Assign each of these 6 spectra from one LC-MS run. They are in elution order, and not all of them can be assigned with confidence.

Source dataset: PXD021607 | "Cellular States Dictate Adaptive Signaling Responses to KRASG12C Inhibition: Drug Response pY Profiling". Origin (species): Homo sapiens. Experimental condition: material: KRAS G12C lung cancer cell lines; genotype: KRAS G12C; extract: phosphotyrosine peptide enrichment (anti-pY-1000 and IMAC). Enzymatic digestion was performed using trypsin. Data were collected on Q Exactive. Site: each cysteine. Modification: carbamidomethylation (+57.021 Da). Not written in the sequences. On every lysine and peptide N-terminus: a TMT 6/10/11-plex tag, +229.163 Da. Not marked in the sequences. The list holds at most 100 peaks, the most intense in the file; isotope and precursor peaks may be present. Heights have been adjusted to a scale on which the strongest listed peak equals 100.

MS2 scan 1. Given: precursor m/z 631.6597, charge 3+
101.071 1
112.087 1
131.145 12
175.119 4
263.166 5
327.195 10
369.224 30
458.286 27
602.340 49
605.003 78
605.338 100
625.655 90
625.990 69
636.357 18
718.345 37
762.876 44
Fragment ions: y1 = 175.12; y3 = 369.22; y4 2+ = 263.17; y5 2+ = 327.20; y12 2+ = 718.35; b4 = 602.34; b11 2+ = 762.88; y5-NH3 = 636.36; p-H2O 3+ = 625.66; immonium Q = 101.07; immonium R-NH3 = 112.09; tag reporter = 131.15; p-H2O 3+ isotope = 625.99
Top candidate: LDGSPY(ph)AQVQRPPR
Match probability: 90%
Residues the ladder does not order: L1-D2, G3-S4, P5-V9

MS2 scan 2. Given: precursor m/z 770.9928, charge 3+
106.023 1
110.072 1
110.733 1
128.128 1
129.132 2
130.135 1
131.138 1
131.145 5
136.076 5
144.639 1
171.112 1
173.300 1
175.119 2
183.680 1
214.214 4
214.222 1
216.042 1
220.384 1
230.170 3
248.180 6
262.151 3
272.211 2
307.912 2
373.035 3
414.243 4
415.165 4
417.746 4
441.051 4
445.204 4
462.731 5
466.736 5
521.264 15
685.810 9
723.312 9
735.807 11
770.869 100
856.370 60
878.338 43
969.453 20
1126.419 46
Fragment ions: y1 = 175.12; y2 = 262.15; y7 = 878.34; b6 = 856.37; b7 = 969.45; internal-GL = 171.11; immonium Y = 136.08; immonium Y(ph) = 216.04; tag ion = 230.17; tag reporter = 128.13; tag reporter = 129.13; tag reporter = 130.14; tag reporter = 131.14; tag reporter = 131.15
Top candidate: GSM(ox)YDGLADNYNY(ph)GTTSR isolated at M+1
Match probability: 70%
Alternative assignments: GSM(ox)YDGLADNY(ph)NYGTTSR isolated at M+1 (15%)
These differ only in where the modification sits.

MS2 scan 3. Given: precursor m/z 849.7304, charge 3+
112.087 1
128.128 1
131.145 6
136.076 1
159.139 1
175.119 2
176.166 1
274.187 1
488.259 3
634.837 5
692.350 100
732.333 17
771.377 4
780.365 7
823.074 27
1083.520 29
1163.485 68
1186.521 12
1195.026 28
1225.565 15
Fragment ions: y1 = 175.12; y2 = 274.19; y9 = 1163.49; b2 = 488.26; b4 = 780.37; b6 2+ = 634.84; b7 2+ = 692.35; b15 2+ = 1186.52; immonium R-NH3 = 112.09; immonium Y = 136.08; tag reporter = 128.13; tag reporter = 131.15
Top candidate: EEYEMKDPTNGY(ph)YNVR isolated at M+1
Match probability: 45%
Alternative assignments: EEYEMKDPTNGYY(ph)NVR isolated at M+1 (45%)
These differ only in where the modification sits.

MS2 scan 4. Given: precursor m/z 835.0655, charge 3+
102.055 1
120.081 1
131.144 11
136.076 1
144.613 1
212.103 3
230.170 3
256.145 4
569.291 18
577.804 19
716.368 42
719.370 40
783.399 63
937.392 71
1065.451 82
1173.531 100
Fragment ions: y7 = 716.37; y11 2+ = 577.80; y13 2+ = 719.37; y14 2+ = 783.40; b5 = 937.39; b6 = 1065.45; y11-NH3 2+ = 569.29; internal-PN = 212.10; immonium E = 102.06; immonium F = 120.08; immonium Y = 136.08; tag ion = 230.17; tag reporter = 131.14
Top candidate: TY(ph)SFEQPWPNARPATQSGR isolated at M+1
Match probability: 55%

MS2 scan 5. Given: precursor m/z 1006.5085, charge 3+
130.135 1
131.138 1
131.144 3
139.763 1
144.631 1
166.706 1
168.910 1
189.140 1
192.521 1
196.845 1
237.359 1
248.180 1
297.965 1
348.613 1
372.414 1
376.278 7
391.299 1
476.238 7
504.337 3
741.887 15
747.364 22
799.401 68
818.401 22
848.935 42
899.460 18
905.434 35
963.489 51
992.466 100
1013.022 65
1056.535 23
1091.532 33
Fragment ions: y1 = 376.28; y2 = 504.34; y3 = 747.36; y4 = 818.40; y5 = 905.43; y6 = 992.47; y7 = 1091.53; b2 = 476.24; b9 2+ = 741.89; b10 2+ = 799.40; b11 2+ = 848.94; b12 2+ = 899.46; b13 2+ = 963.49; b14 2+ = 1013.02; b15 2+ = 1056.54; tag reporter = 130.14; tag reporter = 131.14; tag reporter = 131.14
Top candidate: MDKNASTFEDVTQVSSAY(ph)QK isolated at M+1
Match probability: 99%
Residues the ladder does not order: M1-D2, K3-E9

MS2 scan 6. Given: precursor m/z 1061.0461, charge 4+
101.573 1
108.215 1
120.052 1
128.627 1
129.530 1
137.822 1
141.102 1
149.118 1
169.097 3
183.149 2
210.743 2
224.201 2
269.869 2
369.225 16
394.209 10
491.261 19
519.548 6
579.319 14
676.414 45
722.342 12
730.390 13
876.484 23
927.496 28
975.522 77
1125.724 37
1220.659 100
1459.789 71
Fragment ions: y3 = 369.23; y6 = 676.41; y12 = 1220.66; y15 = 1459.79; y15 2+ = 730.39; y20 2+ = 975.52; b3 = 579.32; b6 = 876.48; internal-PA-CO = 141.10; internal-PA = 169.10; internal-PPAQ = 394.21; internal-PPPAQ = 491.26
Top candidate: AFMPSILQNETY(ph)GALLSGSPPPAQPAAPSTTSAPPLPPR isolated at M+2
Match probability: 50%